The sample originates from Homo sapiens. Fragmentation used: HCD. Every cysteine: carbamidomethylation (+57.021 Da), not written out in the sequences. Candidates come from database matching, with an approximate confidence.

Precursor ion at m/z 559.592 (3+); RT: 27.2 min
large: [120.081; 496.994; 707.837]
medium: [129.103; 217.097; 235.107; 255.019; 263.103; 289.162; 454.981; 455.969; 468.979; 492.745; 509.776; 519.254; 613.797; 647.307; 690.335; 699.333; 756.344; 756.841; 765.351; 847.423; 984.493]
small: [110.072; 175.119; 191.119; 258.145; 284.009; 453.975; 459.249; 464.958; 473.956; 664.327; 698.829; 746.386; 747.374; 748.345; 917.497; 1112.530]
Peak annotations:
* 175.119 = y1
* 289.162 = y2
* 519.254 = y4
* 647.307 = y5
* 746.386 = y6
* 847.423 = y7
* 984.493 = y8
* 492.745 = y8^2
* 1112.530 = y9
* 613.797 = y10^2
* 664.327 = y11^2
* 707.837 = y12^2
* 765.351 = y13^2
* 263.103 = b2
* 698.829 = y12-18^2
* 699.333 = y12-17^2
* 756.344 = y13-18^2
* 756.841 = y13-17^2
* 235.107 = a2
* 110.072 = Imm-H
* 120.081 = Imm-F
Candidates, best first: {"FDSTNQHTVQTENR": 0.99}
Intensity explained: 66%